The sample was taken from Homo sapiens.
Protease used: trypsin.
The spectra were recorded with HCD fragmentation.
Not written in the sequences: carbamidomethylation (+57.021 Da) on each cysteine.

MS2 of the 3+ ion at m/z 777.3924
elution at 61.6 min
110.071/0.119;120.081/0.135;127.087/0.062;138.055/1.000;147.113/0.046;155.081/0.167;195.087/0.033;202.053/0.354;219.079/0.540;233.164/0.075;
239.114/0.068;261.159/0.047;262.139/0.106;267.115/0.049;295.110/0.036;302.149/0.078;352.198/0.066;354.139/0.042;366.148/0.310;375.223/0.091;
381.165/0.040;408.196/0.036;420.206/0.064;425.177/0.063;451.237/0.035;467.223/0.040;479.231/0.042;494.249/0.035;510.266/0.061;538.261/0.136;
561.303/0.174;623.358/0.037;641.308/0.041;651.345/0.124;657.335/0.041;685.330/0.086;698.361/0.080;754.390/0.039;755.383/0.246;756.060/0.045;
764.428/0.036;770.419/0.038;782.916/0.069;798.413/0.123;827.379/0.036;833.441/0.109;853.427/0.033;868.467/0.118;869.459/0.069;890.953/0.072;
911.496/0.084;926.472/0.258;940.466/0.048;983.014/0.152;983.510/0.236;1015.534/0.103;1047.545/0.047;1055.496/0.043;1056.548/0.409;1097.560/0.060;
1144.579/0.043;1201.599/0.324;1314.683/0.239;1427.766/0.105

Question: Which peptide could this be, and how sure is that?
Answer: AM[Oxidation]FLADTHLLGEFLGHWLDK
Reliability: 0.99

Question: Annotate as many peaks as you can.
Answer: 110.071 immonium H | 120.081 immonium F | 147.113 y1 | 155.081 b2-CH4SO | 195.087 internal GH | 219.079 b2 | 233.164 internal FL-CO | 239.114 internal TH | 261.159 internal FL | 262.139 y2 | 267.115 internal M[Oxidation]F-CO | 295.110 internal M[Oxidation]F | 302.149 b3-CH4SO | 352.198 internal THL | 354.139 internal DTH | 366.148 b3 | 375.223 y3 | 381.165 internal GHW | 408.196 internal M[Oxidation]FL | 425.177 internal ADTH | 451.237 a4 | 467.223 internal DTHL | 479.231 b4 | 494.249 internal LGHW | 561.303 y4 | 698.361 y5 | 755.383 y6 | 756.060 prec-CH4SO+++ | 782.916 y13++ | 833.441 y14++ | 868.467 y7 | 890.953 y15++ | 926.472 y16++ | 983.014 y17++ | 983.510 y17++ isotope | 1015.534 y8 | 1047.545 y18-H2O++ | 1056.548 y18++ | 1144.579 y9 | 1201.599 y10 | 1314.683 y11 | 1427.766 y12

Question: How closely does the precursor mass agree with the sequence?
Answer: With a calculated m/z of 777.3928, the error comes to -0.5 ppm.

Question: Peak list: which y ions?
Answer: y1, y2, y3, y4, y5, y6, y7, y8, y9, y10, y11, y12, y13, y14, y15, y16, y17 and y18.

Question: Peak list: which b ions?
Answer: b2, b3 and b4.

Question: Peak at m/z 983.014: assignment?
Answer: Ion: y17++. m/z: 983.014. Corresponds to the last 17 residues (LADTHLLGEFLGHWLDK), charge 2+.